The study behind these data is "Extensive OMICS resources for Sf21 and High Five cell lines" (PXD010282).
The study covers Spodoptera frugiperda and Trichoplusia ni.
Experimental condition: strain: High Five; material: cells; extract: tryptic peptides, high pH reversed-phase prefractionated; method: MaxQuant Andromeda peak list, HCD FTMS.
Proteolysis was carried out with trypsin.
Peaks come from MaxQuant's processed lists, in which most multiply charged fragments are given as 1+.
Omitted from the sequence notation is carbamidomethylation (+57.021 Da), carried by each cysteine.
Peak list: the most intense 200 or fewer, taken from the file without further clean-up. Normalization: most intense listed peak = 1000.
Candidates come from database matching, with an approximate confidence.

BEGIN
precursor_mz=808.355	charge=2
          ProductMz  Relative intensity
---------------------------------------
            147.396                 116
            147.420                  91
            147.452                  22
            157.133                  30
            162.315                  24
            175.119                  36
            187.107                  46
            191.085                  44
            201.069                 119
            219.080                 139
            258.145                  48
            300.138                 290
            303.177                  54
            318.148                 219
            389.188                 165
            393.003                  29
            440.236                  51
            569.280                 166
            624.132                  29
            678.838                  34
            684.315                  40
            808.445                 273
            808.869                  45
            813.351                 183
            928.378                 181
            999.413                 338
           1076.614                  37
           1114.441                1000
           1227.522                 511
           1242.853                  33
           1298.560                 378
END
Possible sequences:
1. MSVAIDADEDEHQR (secure, 99%)
Mods: none | Elemental formula: C64H102N20O27S | Theoretical neutral mass: 1614.6944 Da | Explained intensity: 83% | Backbone bonds with an ion: 11 of 13 | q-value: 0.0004 | Measured neutral mass: 1614.695 Da | Order taken from the database: M1-S2, E9-D10
Annotated peaks:
m/z 175.119: y1+ +R
m/z 303.177: y2+ +Q
m/z 440.236: y3+ +H
m/z 569.280: y4+ +E
m/z 813.351: y6+ +ED
m/z 928.378: y7+ +D
m/z 999.413: y8+ +A
m/z 1114.441: y9+ +D
m/z 1227.522: y10+ +I
m/z 1298.560: y11+ +A
m/z 219.080: b2+ +MS
m/z 318.148: b3+ +V
m/z 389.188: b4+ +A
m/z 201.069: b2-H2O+
m/z 300.138: b3-H2O+
m/z 191.085: a2+
m/z 187.107: internal SV
m/z 258.145: internal SVA